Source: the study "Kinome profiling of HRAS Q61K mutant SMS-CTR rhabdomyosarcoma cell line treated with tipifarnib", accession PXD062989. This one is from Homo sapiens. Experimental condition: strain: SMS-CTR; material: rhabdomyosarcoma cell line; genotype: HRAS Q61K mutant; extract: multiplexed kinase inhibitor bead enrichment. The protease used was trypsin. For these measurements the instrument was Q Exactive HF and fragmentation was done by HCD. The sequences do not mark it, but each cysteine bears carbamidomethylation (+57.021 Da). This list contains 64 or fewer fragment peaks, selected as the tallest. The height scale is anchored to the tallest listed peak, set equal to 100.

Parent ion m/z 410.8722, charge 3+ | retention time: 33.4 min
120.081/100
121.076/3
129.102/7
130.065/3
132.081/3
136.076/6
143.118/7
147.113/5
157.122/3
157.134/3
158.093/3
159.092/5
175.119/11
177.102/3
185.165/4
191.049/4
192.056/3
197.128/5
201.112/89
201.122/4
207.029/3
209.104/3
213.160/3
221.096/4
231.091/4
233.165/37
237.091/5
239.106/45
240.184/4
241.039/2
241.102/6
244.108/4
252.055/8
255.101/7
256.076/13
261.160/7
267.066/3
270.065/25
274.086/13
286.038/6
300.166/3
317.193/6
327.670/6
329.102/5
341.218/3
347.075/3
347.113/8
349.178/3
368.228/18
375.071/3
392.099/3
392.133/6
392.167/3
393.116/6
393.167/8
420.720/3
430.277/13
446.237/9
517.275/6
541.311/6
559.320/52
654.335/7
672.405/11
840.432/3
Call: FGWSVHAPSSR
Confidence: 0.80
Precursor neutral mass: 1229.595 Da
Peak identities: [(175.12, "y1"), (349.18, "y3"), (446.24, "y4"), (517.28, "y5"), (654.34, "y6"), (327.67, "y6(2+)"), (840.43, "y8"), (420.72, "y8(2+)"), (158.09, "y1-17"), (177.10, "a2"), (120.08, "imm. F"), (159.09, "imm. W")]